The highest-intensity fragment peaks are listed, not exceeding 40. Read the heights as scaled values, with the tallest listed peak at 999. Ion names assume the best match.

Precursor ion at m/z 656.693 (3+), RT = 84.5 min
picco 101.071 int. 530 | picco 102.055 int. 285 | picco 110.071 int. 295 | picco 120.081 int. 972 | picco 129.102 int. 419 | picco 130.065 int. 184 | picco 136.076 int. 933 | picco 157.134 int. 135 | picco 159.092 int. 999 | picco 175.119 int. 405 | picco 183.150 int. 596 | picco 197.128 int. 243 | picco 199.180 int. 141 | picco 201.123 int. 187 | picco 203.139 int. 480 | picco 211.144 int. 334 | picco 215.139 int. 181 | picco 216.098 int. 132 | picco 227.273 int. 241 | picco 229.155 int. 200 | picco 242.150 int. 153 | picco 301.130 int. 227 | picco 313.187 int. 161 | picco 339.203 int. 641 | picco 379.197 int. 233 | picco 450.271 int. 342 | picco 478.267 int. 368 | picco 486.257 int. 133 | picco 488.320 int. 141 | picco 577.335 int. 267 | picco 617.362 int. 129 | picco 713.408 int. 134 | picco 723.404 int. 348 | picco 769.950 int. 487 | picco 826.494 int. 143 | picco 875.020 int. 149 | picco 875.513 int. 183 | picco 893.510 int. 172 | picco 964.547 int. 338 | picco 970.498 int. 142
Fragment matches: {"y2": 203.139, "b8": 723.404, "b10": 893.510, "b11": 964.547, "y3-H2O": 313.187, "b4-H2O": 379.197, "b5-H2O": 478.267, "b6-H2O": 577.335, "b10-H2O": 875.513, "a1": 102.055, "internal AGI": 242.150, "internal PIQ": 339.203, "immonium Q": 101.071, "immonium Y": 136.076, "immonium W": 159.092}
Top hit: EPLGVVAGIGAWNYPIQIA - weak
Measured neutral mass: 1967.057 Da

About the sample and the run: Cleaved with trypsin. Fragmentation by HCD.